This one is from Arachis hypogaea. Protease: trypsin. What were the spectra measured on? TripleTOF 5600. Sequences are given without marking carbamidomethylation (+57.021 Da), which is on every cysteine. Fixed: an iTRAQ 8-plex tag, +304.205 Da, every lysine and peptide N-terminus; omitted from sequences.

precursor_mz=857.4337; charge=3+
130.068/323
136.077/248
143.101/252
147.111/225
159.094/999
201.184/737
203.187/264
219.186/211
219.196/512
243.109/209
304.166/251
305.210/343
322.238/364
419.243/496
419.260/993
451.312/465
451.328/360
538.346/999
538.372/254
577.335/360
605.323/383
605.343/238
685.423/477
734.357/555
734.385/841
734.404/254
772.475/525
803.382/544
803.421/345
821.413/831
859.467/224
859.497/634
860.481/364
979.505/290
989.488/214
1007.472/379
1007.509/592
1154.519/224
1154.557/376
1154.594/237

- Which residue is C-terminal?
  Lysine, i.e. K.

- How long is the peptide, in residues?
  A total of 16 residues.

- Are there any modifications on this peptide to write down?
  None.

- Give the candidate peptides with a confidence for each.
  NWESWFNQSDISSFSK
Estimated confidence: very strong, 99%
Close rivals: -

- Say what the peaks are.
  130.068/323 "n/a"
136.077/248 "n/a"
143.101/252 "n/a"
147.111/225 "n/a"
159.094/999 "imm W"
201.184/737 "n/a"
203.187/264 "n/a"
219.186/211 "n/a"
219.196/512 "n/a"
243.109/209 "internal-NQ"
304.166/251 "n/a"
305.210/343 "n/a"
322.238/364 "n/a"
419.243/496 "n/a"
419.260/993 "b1"
451.312/465 "y1"
451.328/360 "n/a"
538.346/999 "y2"
538.372/254 "n/a"
577.335/360 "a2"
605.323/383 "n/a"
605.343/238 "b2"
685.423/477 "y3"
734.357/555 "n/a"
734.385/841 "b3"
734.404/254 "n/a"
772.475/525 "n/a"
803.382/544 "n/a"
803.421/345 "n/a"
821.413/831 "b4"
859.467/224 "n/a"
859.497/634 "y5"
860.481/364 "n/a"
979.505/290 "a5"
989.488/214 "b5-H2O"
1007.472/379 "b5"
1007.509/592 "n/a"
1154.519/224 "n/a"
1154.557/376 "b6"
1154.594/237 "n/a"

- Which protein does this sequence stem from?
  CENP-V/GFA domain-containing protein (Ahy_A03g011296, A0A445DQE9), residues 132 to 147; number of other genes with the same peptide: 1.

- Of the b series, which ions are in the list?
  b1, b2, b3, b4, b5 and b6.

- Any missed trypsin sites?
  Zero missed sites.

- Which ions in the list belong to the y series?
  y1, y2, y3 and y5.